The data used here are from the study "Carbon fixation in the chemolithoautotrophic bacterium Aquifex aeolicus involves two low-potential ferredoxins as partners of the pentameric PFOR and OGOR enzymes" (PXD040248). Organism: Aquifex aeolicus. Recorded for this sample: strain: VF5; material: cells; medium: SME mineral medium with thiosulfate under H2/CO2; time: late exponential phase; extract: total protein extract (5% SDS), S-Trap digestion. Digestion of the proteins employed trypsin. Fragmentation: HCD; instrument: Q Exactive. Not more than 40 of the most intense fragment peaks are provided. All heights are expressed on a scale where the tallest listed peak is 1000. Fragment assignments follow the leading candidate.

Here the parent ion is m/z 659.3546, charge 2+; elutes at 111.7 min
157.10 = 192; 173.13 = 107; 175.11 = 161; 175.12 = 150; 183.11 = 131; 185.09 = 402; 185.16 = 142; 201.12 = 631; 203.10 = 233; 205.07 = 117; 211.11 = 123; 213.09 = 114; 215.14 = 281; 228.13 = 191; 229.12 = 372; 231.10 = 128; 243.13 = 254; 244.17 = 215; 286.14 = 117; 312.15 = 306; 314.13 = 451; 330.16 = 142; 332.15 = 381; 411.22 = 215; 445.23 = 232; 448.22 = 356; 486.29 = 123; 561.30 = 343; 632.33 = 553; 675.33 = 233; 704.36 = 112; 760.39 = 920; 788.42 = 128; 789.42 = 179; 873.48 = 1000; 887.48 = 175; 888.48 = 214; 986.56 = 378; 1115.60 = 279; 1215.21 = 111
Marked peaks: 175.12 [y1 +R], 448.22 [y4 +SEG], 561.30 [y5 +L], 632.33 [y6 +A], 760.39 [y7 +Q], 873.48 [y8 +L], 986.56 [y9 +I], 1115.60 [y10 +E], 203.10 [b2 +TT], 332.15 [b3 +E], 445.23 [b4 +I], 185.09 [b2-H2O], 314.13 [b3-H2O], 175.11 [a2], 173.13 [internal LS-CO], 183.11 [internal LS-H2O], 201.12 [internal LS], 213.09 [internal TE-H2O], 215.14 [internal EI-CO], 231.10 [internal TE], 243.13 [internal EI], 312.15 [internal LSE-H2O], 330.16 [internal LSE]
Leading candidate: TTEILQALSEGR (prob. 99%)
Modifications: none
Elemental formula: C55H96N16O21
Monoisotopic mass: 1316.6936 Da
Precursor error: +0.8 ppm
Intensity explained: 73%
Bond coverage: 8 of 11
From protein: 4Fe-4S Mo/W bis-MGD-type domain-containing protein (aq_116, O66518)
Precursor neutral mass: 1316.695 Da
Order taken from the database: S9-G11